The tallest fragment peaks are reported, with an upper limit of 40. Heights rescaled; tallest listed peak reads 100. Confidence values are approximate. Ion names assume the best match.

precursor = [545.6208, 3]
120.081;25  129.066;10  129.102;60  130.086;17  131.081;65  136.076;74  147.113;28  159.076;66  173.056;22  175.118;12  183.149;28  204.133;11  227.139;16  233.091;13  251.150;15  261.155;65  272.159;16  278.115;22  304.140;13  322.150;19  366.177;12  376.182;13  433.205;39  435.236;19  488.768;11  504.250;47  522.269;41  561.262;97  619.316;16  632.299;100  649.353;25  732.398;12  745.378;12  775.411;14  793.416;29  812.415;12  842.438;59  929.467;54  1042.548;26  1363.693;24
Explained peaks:
y8 632.299
y7 561.262
b2 159.076
y3^2 131.081
y3 261.155
y1-H2O 129.102
y10 842.438
y11 929.467
internal PSHLS 522.269
y5 433.205
b8 793.416
y1 147.113
y12 1042.548
y15 1363.693
internal GN(deam) 173.056
internal LPSH 435.236
internal PSH 322.150
y1-NH3 130.086
internal PSHLSP 619.316
b3 272.159
internal HL 251.150
b8-H2O 775.411
internal PSH-H2O 304.140
y4 376.182
y9 745.378
y2 204.133
internal AG 129.066
Possible peptides:
1. SALPSHLSPLAGAGN(deam)GGK - 99%
Modified residues: deamidation on N15 | Chemical formula: C70H115N21O24 | Precursor error: -1.1 ppm | Intensity explained: 76% | Bond coverage: 13 of 17 | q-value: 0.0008 | Neutral mass: 1633.841 Da

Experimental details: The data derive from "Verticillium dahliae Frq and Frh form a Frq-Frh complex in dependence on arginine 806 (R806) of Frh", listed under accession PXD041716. Species sampled: Verticillium dahliae JR2. Sample details: strain: JR2; material: mycelium; medium: simulated xylem medium; time: 2 days; extract: GFP pull-down eluate. Digestion: trypsin. The instrument used was Q Exactive HF. Fragment m/z values are singly charged equivalents where a charge could be assigned, and as recorded otherwise.